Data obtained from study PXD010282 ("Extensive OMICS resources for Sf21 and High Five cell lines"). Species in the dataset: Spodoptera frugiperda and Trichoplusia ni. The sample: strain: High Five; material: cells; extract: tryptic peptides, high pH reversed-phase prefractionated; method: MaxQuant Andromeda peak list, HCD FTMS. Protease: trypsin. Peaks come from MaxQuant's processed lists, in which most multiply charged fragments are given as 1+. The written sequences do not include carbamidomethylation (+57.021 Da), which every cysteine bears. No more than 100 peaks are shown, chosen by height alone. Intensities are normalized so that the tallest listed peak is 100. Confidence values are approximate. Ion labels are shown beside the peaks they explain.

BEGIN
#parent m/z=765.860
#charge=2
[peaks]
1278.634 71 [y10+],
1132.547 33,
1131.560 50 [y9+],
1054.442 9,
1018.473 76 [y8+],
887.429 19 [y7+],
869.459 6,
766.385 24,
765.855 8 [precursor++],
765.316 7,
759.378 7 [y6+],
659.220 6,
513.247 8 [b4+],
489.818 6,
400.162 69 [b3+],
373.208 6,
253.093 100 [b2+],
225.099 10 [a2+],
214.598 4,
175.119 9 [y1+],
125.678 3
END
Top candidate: DHFIMQNLNQDR 99%
Mods: none
Formula: C64H99N21O21S
Calculated monoisotopic mass: 1529.7045 Da
Explained intensity: 80%
Protein match: Uncharacterized protein LOC113501898 isoform X1 (LOC113501898, A0A7E5WFT5)
Organism: Trichoplusia ni
Order taken from the database: D1-H2, N7-D11